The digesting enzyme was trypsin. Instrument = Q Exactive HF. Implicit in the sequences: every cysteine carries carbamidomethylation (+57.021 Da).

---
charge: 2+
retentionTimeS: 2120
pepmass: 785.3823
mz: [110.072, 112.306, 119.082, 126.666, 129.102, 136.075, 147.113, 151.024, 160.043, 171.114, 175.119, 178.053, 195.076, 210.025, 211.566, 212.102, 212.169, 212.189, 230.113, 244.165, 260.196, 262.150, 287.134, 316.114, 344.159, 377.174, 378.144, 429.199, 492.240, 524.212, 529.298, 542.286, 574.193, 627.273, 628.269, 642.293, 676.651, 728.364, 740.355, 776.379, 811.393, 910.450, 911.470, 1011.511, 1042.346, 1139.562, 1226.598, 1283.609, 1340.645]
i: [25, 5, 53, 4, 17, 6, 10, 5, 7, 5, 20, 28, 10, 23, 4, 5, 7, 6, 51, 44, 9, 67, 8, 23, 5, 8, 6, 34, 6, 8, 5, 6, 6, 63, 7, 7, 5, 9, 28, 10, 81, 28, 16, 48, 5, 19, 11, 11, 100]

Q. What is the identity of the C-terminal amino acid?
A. R, that is, arginine.

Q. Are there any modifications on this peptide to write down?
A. The answer is no.

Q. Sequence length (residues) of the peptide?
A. Number of residues: 15.

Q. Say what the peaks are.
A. 175.119 -> y1, 262.150 -> y2, 377.174 -> y3, 627.273 -> y5, 740.355 -> y6, 811.393 -> y7, 910.450 -> y8, 1011.511 -> y9, 1139.562 -> y10, 1226.598 -> y11, 1283.609 -> y12, 1340.645 -> y13, 230.113 -> b2, 287.134 -> b3, 344.159 -> b4, 212.102 -> b2-H2O, 642.293 -> b7-H2O, 776.379 -> precursor-H2O 2+, 171.114 -> VA internal, 136.075 -> imm Y

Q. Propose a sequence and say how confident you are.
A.
  TQGGSQTVAISYDSR, confident

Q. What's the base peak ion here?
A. Assignment for m/z 1340.645: y13, i.e. the last 13 residues (GGSQTVAISYDSR), charge 1+.